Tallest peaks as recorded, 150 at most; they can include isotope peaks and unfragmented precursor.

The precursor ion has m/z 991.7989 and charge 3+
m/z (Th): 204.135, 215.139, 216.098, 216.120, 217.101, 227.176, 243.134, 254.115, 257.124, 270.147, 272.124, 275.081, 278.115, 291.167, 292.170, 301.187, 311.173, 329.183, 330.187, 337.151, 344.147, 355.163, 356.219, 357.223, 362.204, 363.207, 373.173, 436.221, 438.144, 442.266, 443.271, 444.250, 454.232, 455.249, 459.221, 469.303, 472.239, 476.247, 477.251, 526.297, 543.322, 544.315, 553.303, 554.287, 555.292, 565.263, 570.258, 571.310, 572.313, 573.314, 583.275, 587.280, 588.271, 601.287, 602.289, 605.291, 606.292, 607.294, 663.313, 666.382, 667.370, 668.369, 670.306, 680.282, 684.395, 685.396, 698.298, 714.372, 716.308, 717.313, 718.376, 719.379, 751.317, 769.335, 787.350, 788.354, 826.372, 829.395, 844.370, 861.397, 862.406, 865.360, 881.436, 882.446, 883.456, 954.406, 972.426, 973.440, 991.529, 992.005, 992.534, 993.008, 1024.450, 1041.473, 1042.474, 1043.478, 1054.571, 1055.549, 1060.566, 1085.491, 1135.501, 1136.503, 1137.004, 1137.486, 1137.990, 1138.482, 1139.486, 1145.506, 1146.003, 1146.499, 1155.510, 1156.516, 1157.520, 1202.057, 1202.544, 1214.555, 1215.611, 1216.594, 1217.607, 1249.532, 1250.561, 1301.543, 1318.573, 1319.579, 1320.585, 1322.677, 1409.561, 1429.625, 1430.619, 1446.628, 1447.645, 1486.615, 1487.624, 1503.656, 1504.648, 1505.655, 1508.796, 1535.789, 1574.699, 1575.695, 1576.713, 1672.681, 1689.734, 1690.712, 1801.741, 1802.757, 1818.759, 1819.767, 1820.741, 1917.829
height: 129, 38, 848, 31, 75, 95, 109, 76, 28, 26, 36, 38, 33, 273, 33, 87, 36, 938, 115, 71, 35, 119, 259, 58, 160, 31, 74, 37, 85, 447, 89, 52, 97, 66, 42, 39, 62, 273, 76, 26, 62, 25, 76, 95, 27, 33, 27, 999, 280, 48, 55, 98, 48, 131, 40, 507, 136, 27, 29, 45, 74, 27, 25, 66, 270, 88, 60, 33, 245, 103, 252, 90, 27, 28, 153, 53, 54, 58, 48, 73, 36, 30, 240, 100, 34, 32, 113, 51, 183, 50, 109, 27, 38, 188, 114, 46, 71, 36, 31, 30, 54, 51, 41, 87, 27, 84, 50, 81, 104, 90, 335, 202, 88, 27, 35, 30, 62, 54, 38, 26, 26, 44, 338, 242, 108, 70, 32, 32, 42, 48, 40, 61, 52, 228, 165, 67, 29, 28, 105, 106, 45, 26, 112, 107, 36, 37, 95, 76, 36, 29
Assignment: [Carbamidomethyl]-SAILEIPSSTVEDAGQYNC[Carbamidomethyl]YIENASGK (moderate)
Measured neutral mass: 2972.375 Da
Ions assigned: 204.135 y2; 291.167 y3; 362.204 y4; 476.247 y5; 605.291 y6; 718.376 y7; 881.436 y8; 1041.473 y9; 1155.510 y10; 1318.573 y11; 1446.628 y12; 1503.656 y13; 1574.699 y14; 1689.734 y15; 1818.759 y16; 1917.829 y17; 1145.506 y21(2+); 1202.057 y22(2+); 216.098 b2; 329.183 b3; 442.266 b4; 571.310 b5; 684.395 b6; 459.221 y5-NH3; 587.280 y6-H2O; 588.271 y6-NH3; 1024.450 y9-NH3; 1301.543 y11-NH3; 1429.625 y12-NH3; 1486.615 y13-NH3; 1672.681 y15-NH3; 1801.741 y16-NH3; 311.173 b3-H2O; 553.303 b5-H2O; 666.382 b6-H2O; 301.187 a3; 215.139 internal LE-CO; 227.176 internal IL; 243.134 internal LE; 254.115 internal PSS-H2O; 257.124 internal AGQ; 272.124 internal PSS; 275.081 internal NC[Carbamidomethyl]; 278.115 internal YN; 344.147 internal VED; 356.219 internal ILE; 373.173 internal PSST; 438.144 internal YNC[Carbamidomethyl]; 469.303 internal ILEI; 472.239 internal PSSTV; 601.287 internal PSSTVE; 217.101 b2 M+1; 292.170 y3 M+1; 330.187 b3 M+1; 357.223 internal ILE M+1; 363.207 y4 M+1; 443.271 b4 M+1; 477.251 y5 M+1; 572.313 b5 M+1; 573.314 b5 M+2; 602.289 internal PSSTVE M+1; 606.292 y6 M+1; 607.294 y6 M+2; 685.396 b6 M+1; 719.379 y7 M+1; 882.446 y8 M+1; 883.456 y8 M+2; 1042.474 y9 M+1; 1043.478 y9 M+2; 1146.003 y21(2+) M+1; 1146.499 y21(2+) M+2; 1156.516 y10 M+1; 1157.520 y10 M+2; 1319.579 y11 M+1; 1320.585 y11 M+2; 1430.619 y12-NH3 M+1; 1487.624 y13-NH3 M+1; 1504.648 y13 M+1; 1505.655 y13 M+2; 1575.695 y14 M+1; 1802.757 y16-NH3 M+1; 1819.767 y16 M+1

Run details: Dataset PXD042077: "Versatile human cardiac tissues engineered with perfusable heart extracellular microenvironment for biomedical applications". The analysed material came from Sus scrofa domesticus. Conditions of this sample: material: decellularized heart extracellular matrix hydrogel. Proteins were cut into peptides with trypsin. Instrument: Q Exactive HF, HCD.